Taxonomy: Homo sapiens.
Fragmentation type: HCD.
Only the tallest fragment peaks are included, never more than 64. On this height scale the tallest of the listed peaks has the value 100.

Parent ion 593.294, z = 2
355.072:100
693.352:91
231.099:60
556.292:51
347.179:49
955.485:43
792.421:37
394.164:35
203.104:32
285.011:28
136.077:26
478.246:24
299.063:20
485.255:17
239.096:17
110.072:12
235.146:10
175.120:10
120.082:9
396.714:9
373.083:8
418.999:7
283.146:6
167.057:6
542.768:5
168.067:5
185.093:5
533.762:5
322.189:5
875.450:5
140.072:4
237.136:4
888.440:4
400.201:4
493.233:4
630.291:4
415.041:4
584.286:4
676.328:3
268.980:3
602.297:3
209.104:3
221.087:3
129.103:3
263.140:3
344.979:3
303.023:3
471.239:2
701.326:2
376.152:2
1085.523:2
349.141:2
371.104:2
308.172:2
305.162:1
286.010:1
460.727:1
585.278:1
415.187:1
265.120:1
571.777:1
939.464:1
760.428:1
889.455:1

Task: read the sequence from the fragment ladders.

Precursor at m/z 593.294 and 2+, hence neutral mass 1184.573 Da.

y ladder, read from the C-terminal end, beginning with water plus a proton (19.018):
y1 175.120: +156.102 = R
y2 322.189: +147.069 = F
y3 485.255: +163.066 = Y
y4 556.292: +71.037 = A
y5 693.352: +137.060 = H
y6 792.421: +99.069 = V
y7 955.485: +163.064 = Y
Taking the last y ion from MH+ leaves 230.10 = a gap that fits E + T, or M + V (order open)

b ladder (N-terminus first), start = proton (1.007):
b2 231.099: +230.092 = a gap that fits E + T, or M + V (order open)
b3 394.164: +163.065 = Y
b4 493.233: +99.069 = V
b5 630.291: +137.058 = H
b6 701.326: +71.035 = A
Step from the last b ion to MH+ less water: 466.24 = an unresolved gap

The steps fix (230.092 Da)YVHAYFR, where a mass stands for residues that they leave open.

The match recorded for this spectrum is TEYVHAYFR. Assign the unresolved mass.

230.092: TE, 230.090 by calculation
Peptide mass: 1184.561 Da (calculated).

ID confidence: 99%
Peak identities:
- 693.352: y5
- 231.099: b2
- 556.292: y4
- 347.179: y5++
- 955.485: y7
- 792.421: y6
- 394.164: b3
- 203.104: a2
- 136.077: Imm-Y
- 478.246: y7++
- 485.255: y3
- 110.072: Imm-H
- 235.146: internal YV-CO
- 175.120: y1
- 120.082: Imm-F
- 396.714: y6++
- 542.768: y8++
- 533.762: y8-H2O++
- 322.189: y2
- 237.136: internal VH
- 400.201: internal YVH
- 493.233: b4
- 630.291: b5
- 584.286: p-H2O++
- 676.328: y5-NH3
- 602.297: a5
- 209.104: internal HA
- 263.140: internal YV
- 471.239: internal YVHA
- 701.326: b6
- 376.152: b3-H2O
- 308.172: internal VHA
- 305.162: y2-NH3